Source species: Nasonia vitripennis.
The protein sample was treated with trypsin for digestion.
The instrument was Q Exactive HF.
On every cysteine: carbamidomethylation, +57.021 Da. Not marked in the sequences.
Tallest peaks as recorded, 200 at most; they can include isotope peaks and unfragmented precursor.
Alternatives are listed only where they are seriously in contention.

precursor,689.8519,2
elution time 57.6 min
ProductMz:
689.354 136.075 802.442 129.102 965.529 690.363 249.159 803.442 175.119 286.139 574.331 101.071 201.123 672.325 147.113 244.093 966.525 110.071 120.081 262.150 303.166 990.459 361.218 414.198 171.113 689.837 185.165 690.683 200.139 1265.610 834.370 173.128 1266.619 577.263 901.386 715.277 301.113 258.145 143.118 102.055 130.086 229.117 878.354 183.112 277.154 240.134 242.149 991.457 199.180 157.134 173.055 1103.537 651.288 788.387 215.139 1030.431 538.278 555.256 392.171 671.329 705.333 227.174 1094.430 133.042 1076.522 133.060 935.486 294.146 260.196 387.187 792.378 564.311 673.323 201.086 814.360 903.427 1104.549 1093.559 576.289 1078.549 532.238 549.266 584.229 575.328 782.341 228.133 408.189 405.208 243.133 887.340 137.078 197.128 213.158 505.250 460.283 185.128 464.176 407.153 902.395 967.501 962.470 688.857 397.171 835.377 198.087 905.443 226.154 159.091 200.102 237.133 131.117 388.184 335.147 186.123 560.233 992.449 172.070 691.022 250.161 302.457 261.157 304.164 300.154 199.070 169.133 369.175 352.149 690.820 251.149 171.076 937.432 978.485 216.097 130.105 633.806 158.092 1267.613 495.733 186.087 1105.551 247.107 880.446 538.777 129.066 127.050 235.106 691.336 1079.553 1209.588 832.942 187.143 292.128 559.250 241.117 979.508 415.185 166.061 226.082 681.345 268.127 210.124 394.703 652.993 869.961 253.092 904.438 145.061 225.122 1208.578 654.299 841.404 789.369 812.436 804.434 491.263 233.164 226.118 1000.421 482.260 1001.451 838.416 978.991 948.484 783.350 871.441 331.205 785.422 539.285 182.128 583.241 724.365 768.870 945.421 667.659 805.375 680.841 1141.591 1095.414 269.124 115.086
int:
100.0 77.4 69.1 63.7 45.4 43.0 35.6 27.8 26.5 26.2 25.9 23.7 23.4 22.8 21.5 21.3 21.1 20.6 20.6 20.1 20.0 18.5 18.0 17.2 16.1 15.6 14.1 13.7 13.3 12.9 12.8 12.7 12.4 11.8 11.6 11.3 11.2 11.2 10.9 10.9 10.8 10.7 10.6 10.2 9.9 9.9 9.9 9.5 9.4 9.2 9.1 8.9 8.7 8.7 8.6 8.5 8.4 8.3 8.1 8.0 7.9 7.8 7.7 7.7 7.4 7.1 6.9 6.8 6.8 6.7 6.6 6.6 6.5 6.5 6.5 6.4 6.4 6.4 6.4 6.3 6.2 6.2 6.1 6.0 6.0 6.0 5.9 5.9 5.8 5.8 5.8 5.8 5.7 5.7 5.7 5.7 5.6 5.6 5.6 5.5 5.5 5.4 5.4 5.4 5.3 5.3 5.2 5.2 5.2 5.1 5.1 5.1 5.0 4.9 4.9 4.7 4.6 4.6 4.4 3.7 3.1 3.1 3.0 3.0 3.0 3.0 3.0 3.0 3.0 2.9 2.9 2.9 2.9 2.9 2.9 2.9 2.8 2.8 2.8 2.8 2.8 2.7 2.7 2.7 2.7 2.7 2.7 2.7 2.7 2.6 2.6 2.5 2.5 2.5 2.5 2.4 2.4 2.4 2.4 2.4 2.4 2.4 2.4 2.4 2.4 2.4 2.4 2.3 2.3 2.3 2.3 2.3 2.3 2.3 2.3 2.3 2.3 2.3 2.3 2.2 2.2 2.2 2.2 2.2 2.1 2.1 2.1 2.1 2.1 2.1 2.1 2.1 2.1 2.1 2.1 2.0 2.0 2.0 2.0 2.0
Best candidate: LGDQYLDNVVSR
Assignment confidence: 99%
PTMs: none
Bond coverage: 10 of 11
Taxon: Nasonia vitripennis
Neutral mass: 1377.689 Da
Residues the ladder does not order: L6-D7
Peak annotations: 136.075 (Imm-Y), 802.442 (y7), 803.442 (y7 isotope), 175.119 (y1), 286.139 (b3), 574.331 (y5), 101.071 (Imm-Q), 262.150 (y2), 361.218 (y3), 414.198 (b4), 171.113 (b2), 1265.610 (y11), 1266.619 (y11 isotope), 577.263 (b5), 301.113 (GDQ internal), 258.145 (a3), 143.118 (a2), 538.278 (y9-H2O^2+), 1093.559 (y9), 549.266 (a5), 137.078 (Imm-Y isotope), 460.283 (y4), 464.176 (GDQY internal), 407.153 (DQY internal), 397.171 (b4-NH3), 560.233 (b5-NH3), 158.092 (y1-NH3), 1267.613 (y11 2nd isotope), 538.777 (y9-H2O^2+ isotope), 1209.588 (y10 isotope), 559.250 (b5-H2O), 681.345 (precursor-H2O^2+ isotope), 268.127 (b3-H2O), 1208.578 (y10), 1001.451 (b9-NH3), 948.484 (y8-NH3), 805.375 (b7), 680.841 (precursor-H2O^2+)